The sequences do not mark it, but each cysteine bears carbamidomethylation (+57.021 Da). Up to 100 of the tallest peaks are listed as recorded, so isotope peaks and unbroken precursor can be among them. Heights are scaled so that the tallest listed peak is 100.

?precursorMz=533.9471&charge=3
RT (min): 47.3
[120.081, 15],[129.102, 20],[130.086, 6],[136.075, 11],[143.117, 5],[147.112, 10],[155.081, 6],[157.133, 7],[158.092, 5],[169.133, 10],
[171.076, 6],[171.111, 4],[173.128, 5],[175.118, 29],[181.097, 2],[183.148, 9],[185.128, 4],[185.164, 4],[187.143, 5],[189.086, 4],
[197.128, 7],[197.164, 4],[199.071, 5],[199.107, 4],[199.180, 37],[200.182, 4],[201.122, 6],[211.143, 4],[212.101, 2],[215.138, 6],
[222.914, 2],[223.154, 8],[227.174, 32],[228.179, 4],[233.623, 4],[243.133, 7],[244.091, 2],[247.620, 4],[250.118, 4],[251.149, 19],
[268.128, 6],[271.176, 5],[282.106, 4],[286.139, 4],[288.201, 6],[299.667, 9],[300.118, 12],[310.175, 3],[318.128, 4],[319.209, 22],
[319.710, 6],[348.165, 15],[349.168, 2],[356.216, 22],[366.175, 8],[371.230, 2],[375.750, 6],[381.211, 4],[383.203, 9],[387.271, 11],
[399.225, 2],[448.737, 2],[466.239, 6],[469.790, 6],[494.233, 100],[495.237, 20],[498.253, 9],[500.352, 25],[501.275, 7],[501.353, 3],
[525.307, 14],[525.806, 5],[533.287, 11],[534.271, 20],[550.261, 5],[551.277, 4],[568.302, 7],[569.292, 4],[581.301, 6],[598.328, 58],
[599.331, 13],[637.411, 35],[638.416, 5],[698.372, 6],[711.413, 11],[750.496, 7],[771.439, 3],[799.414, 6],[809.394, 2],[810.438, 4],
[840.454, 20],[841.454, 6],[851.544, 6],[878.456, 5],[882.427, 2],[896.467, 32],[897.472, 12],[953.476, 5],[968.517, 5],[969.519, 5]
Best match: HLDQPLPTSISTYK
Conf.: 0.99
PTMs: none; Calculated monoisotopic mass: 1598.8304 Da; Mass error: -6.8 ppm; Bond coverage: 9 of 13; From protein: DNA repair protein complementing XP-C cells homolog (Xpc, P51612); Position in protein: 622-635; Residues the ladder does not order: H1-L2, P5-L6, S9-I10, S11-T12
Identified fragments:
147.112,y1
310.175,y2
498.253,y4
698.372,y6
799.414,y7
896.467,y8
448.737,y8²⁺
251.149,b2
366.175,b3
494.233,b4
247.620,b4²⁺
129.102,y1-H2O
130.086,y1-NH3
878.456,y8-H2O
348.165,b3-H2O
223.154,a2
466.239,a4
268.128,PTS-H2O internal
286.139,PTS internal
136.075,imm(Y)
349.168,b3-H2O 13C
495.237,b4 13C
897.472,y8 13C
Probable co-eluting peptide: LLEIPPQTR [z=2] - y1 175.118, b2 227.174, b3 356.216, y4 501.275, y5 598.328, y6 711.413, y7 840.454

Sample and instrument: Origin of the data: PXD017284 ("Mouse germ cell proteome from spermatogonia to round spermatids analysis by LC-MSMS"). The analysed material came from Mus musculus. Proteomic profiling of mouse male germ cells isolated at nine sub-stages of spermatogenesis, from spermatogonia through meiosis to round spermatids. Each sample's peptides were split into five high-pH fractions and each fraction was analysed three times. Protein cleavage by trypsin. Run on Q Exactive HF, fragmented with HCD.